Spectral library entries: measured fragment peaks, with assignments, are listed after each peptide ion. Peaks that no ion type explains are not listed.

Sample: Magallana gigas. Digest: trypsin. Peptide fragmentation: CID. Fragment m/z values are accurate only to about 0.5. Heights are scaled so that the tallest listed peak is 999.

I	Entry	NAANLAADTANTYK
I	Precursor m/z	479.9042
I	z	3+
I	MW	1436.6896
n m/e INTENSITY Ion
1 421.68 466 b9++
2 484.35 143 b5
3 555.27 256 b6
4 617.84 999 y12-H2O++
5 697.40 130 y6
$$$$
Confidence: 98%

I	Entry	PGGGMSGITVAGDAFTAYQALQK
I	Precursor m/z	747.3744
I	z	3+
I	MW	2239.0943
n m/e INTENSITY Ion
1 275.28 79 y2
2 388.29 115 y3
3 586.46 105 b14++
4 657.27 174 b8
5 658.36 38 b8 isotope
6 659.79 115 b15++
7 701.58 199 b16-H2O++
8 710.42 117 b16++
9 737.12 407 b17-H2O++
10 758.34 38 b9
11 804.41 36 y7-NH3
12 821.49 98 y7
13 822.51 43 y7 isotope
14 827.29 167 b18++
15 857.41 283 b10
16 858.56 75 b10 isotope
17 922.52 175 y8
18 923.56 69 y8 isotope
19 927.24 999 b20++
20 983.91 400 b21++
21 1015.14 71 y20++
22 1047.34 249 b22++
23 1069.43 120 y9
24 1070.29 40 y9 isotope
25 1100.42 62 b13
26 1171.51 142 b14
27 1172.66 62 b14 isotope
28 1318.67 92 b15
$$$$
Confidence: 99%

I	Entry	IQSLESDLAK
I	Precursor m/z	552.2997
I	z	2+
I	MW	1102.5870
n m/e INTENSITY Ion
1 225.09 62 b2-NH3
2 242.11 154 b2
3 329.33 35 b3
4 486.82 64 y9-H2O++
5 495.93 46 y9++
6 533.37 83 y5
7 543.30 773 parent-H2O++
8 544.05 105 parent-NH3++
9 662.39 94 y6
10 663.39 32 y6 isotope
11 775.47 97 y7
12 776.59 11 y7 isotope
13 844.51 51 y8-H2O
14 862.46 999 y8
15 863.51 88 y8 isotope
$$$$
Confidence: 99%

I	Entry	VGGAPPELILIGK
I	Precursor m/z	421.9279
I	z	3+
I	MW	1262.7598
n m/e INTENSITY Ion
1 240.19 387 b6++
2 317.39 268 y3
3 328.82 157 y6++
4 361.35 398 b8++
5 382.26 290 b5
6 430.29 727 y4
7 543.58 571 y5
8 608.42 400 b7
9 656.43 999 y6
10 657.54 293 y6 isotope
11 721.53 422 b8
$$$$
Confidence: 95%

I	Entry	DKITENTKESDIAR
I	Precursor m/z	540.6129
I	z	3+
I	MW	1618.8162
n m/e INTENSITY Ion
1 226.15 92 b2-H2O
2 244.24 42 b2
3 339.33 35 b3-H2O
4 357.31 63 b3
5 359.37 89 y3
6 474.37 20 y4
7 502.56 396 y13+++
8 517.60 124 y9++
9 561.44 64 y5
10 562.50 10 y5 isotope
11 573.03 24 y10-H2O++
12 582.07 46 y10++
13 631.57 75 b11++
14 632.59 642 y11++
15 689.16 999 y12++
16 690.42 130 y6
17 691.43 26 y6 isotope
18 818.51 15 y7
19 930.55 10 b8
$$$$
Confidence: 99%

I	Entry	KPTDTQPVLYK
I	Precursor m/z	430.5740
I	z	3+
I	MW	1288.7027
n m/e INTENSITY Ion
1 226.23 29 b2
2 310.32 643 y2 or y5++
3 327.26 508 b3
4 336.25 760 b6++
5 423.39 90 y3
6 442.27 34 b4
7 543.46 111 b5
8 544.59 52 b5 isotope
9 619.42 999 y5
10 620.56 47 y5 isotope
11 671.38 323 b6
$$$$
Confidence: 99%